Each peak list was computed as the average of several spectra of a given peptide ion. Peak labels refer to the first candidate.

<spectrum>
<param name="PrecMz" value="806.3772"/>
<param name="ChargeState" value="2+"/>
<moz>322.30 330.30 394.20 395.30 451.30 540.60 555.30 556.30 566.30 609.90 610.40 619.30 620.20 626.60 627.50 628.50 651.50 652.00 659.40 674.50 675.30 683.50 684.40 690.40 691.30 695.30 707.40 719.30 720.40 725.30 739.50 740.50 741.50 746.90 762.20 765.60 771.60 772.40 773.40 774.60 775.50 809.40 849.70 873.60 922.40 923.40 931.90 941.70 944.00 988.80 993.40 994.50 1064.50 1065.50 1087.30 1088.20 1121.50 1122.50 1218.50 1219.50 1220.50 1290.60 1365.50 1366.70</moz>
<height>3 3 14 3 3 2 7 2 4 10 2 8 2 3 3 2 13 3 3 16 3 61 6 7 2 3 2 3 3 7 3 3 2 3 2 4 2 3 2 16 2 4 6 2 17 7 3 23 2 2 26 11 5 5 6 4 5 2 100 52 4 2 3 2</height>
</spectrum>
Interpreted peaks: y2+ +FR = 322.30 | y3+ +E = 451.30 | y4+ +D = 566.30 | y5+ +E = 695.30 | y6+ +N = 809.40 | y7+ +L = 922.40 | y8+ +A = 993.40 | y9+ +A = 1064.50 | y10+ +G = 1121.50 | y11+ +P = 1218.50 | y11++ = 609.90 | y12++ +M[+15.9949] = 683.50 | b3+ +FVM[+15.9949] = 394.20 | b6+ +PGA = 619.30 | b7+ +A = 690.40 | b12+ = 1290.60 | y12-H2O++ = 674.50 | b3+ 13C = 395.30 | b6+ 13C = 620.20 | b7+ 13C = 691.30 | y7+ 13C = 923.40 | y8+ 13C = 994.50 | y10+ 13C = 1122.50 | y11+ 13C = 1219.50
Hits:
1. FVM[+15.9949]PGAALNEDEFR 0.99
Explained intensity: 68% | Bonds covered: 11 of 13 | Protein's organism: Escherichia coli | Residues the ladder does not order: F1-V2, F13-R14

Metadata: Biological source: Escherichia coli. The data were collected using CID fragmentation. Low-resolution MS/MS; allow 0.5 m/z on fragment masses.